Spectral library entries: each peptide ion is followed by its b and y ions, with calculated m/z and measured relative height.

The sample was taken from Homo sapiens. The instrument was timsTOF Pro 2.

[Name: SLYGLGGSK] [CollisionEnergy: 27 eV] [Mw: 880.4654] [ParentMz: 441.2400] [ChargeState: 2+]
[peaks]
[201.1234, 75] b2
[234.1448, 55] y2
[291.1663, 99] y3
[348.1878, 77] y4
[421.2082, 71] b4
[461.2718, 67] y5
[518.2933, 469] y6
[591.3137, 32] b6
[681.3566, 999] y7
[735.3672, 46] b8
[794.4407, 87] y8

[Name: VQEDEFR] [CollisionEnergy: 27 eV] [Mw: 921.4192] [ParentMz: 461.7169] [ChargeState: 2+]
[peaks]
[322.1874, 500] y2
[357.1768, 316] b3
[451.2299, 222] y3
[472.2038, 294] b4
[566.2569, 411] y4
[695.2995, 999] y5
[823.3581, 677] y6

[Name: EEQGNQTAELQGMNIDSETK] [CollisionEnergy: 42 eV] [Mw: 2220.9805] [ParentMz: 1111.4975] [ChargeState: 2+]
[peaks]
[248.1605, 999] y2
[387.1510, 437] b3
[464.2351, 104] y4
[558.2155, 759] b5
[579.2620, 468] y5
[686.2740, 500] b6
[692.3461, 270] y6
[787.3217, 905] b7
[806.3890, 375] y7
[858.3588, 427] b8
[987.4014, 437] b9
[994.4510, 603] y9
[1100.4855, 562] b10
[1122.5095, 219] y10
[1228.5441, 489] b11
[1235.5936, 385] y11
[1364.6362, 364] y12
[1435.6733, 229] y13

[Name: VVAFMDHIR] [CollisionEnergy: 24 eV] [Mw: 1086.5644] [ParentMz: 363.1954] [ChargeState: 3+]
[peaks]
[288.2030, 271] y2
[336.1683, 592] y5^2
[409.7025, 549] y6^2
[425.2619, 833] y3
[445.2211, 401] y7^2
[494.7553, 370] y8^2
[540.2889, 950] y4
[671.3293, 999] y5
[800.3760, 130] b7
[818.3978, 647] y6
[889.4349, 567] y7

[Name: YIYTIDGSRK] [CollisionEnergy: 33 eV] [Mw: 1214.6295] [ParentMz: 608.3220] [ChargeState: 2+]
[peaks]
[277.1547, 361] b2
[440.2180, 172] b3
[447.2674, 911] y4
[541.2657, 475] b4
[562.2944, 528] y5
[675.3784, 647] y6
[769.3767, 233] b6
[776.4261, 572] y7
[939.4894, 999] y8
[1052.5735, 229] y9

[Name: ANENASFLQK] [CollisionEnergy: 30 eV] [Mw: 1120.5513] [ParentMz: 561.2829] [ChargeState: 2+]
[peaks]
[275.1714, 230] y2
[315.1299, 175] b3
[388.2554, 390] y3
[429.1729, 290] b4
[500.2100, 305] b5
[535.3239, 135] y4
[622.3559, 325] y5
[693.3930, 999] y6
[734.3104, 240] b7
[807.4359, 669] y7
[847.3945, 280] b8
[936.4785, 445] y8
[975.4531, 300] b9

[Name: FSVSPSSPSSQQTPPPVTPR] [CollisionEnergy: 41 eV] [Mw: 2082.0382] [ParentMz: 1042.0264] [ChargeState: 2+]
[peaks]
[373.2194, 519] y3
[569.3406, 346] y5
[605.2930, 480] b6
[666.3933, 280] y6
[692.3250, 932] b7
[763.4461, 999] y7
[864.4938, 146] y8
[992.5524, 133] y9
[1091.5004, 360] b11
[1120.6110, 480] y10
[1207.6429, 693] y11
[1219.5590, 573] b12
[1320.6067, 293] b13

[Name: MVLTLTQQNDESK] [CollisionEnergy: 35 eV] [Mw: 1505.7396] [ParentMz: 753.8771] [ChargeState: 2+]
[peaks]
[231.1162, 851] b2
[344.2002, 481] b3
[363.1874, 620] y3
[445.2479, 398] b4
[558.3320, 870] b5
[592.2573, 287] y5
[659.3796, 481] b6
[720.3159, 574] y6
[848.3745, 194] y7
[915.4968, 389] b8
[949.4221, 999] y8
[1029.5398, 462] b9
[1062.5062, 111] y9
[1163.5538, 444] y10
[1276.6379, 398] y11